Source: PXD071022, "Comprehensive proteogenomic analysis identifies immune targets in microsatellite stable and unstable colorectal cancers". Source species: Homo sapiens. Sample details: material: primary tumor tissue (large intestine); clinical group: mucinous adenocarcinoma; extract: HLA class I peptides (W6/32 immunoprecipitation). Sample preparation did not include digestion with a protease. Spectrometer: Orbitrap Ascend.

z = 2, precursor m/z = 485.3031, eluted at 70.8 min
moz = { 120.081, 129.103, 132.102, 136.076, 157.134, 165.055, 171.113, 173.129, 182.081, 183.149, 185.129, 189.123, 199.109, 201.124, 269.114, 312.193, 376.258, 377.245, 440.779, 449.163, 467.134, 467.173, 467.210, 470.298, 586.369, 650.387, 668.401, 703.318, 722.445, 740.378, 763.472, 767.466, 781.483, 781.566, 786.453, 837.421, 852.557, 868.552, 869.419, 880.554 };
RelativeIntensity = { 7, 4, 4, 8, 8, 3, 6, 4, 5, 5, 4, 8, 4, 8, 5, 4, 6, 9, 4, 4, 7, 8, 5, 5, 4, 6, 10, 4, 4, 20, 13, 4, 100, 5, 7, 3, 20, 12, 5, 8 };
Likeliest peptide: TPIKVELVA - 99%
PTMs: none
Monoisotopic mass: 968.5906 Da
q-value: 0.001
Protein: CDGSH iron-sulfur domain-containing protein 3, mitochondrial (CISD3, P0C7P0)
Position in protein: 45-53
Species: Homo sapiens
Observed mass: 968.592 Da
Peak assignments:
b7	781.483
a8	852.557
b7-H2O	763.472
y8	868.552
b6	668.401
y7-H2O^2+	377.245
y2	189.123
b8	880.554
a2	171.113
b6-H2O	650.387
IKVE internal	470.298
b2	199.109
b8^2+	440.779
b3	312.193